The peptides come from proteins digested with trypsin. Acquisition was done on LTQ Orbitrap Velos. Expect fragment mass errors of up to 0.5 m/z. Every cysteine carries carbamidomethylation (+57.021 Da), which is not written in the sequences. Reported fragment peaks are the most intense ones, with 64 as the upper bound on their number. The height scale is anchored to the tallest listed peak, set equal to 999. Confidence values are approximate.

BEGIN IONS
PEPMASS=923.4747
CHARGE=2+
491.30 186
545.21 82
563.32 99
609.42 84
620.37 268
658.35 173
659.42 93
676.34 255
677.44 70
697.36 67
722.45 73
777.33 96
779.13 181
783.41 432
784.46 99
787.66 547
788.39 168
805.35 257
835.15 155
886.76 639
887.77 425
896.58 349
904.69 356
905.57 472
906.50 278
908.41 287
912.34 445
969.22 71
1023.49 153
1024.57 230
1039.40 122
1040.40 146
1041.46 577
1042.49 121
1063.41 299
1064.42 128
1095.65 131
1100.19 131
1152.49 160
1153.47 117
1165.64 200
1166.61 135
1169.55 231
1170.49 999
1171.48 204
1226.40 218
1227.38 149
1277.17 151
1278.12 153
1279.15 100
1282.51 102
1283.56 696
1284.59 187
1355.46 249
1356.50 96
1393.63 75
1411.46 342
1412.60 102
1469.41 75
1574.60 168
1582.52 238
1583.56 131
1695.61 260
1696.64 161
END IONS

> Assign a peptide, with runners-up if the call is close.
1. SAIYQLEEEYENLLK[Label:2H(4)] | firm, 99%

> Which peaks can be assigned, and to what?
y9 1170.49
y10 1283.56
y8 1041.46
y12(2+) 787.66
y7 912.34
y6 783.41
y11 1411.46
b9 1063.41
y5 620.37
b14 1695.61
b7 805.35
b6 676.34
b11 1355.46
b13 1582.52
b10 1226.40
y9+i 1171.48
y10+i 1284.59
y4 491.30
b6-H2O 658.35
y12 1574.60
b14+i 1696.64
y9-H2O 1152.49
y8-H2O 1023.49
b10+i 1227.38
b13+i 1583.56
b9+i 1064.42
y8+i 1042.49
y9-H2O+i 1153.47
y11+i 1412.60
y6+i 784.46
b5 563.32
a7 777.33
b11+i 1356.50
b6-H2O+i 659.42
b5-H2O 545.21
b12 1469.41
y11-H2O 1393.63
b6+i 677.44
y11-H2O(2+) 697.36

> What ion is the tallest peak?
For m/z 1170.49, the assignment is y9: the last 9 residues (EEEYENLLK), charge 1+.

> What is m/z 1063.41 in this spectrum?
Identity of m/z 1063.41: b9 - the first 9 residues (SAIYQLEEE), charge 1+.

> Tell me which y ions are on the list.
y4, y5, y6, y7, y8, y9, y10, y11 and y12.

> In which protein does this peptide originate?
Desmoplakin (DSP, P15924), residues 246 to 260.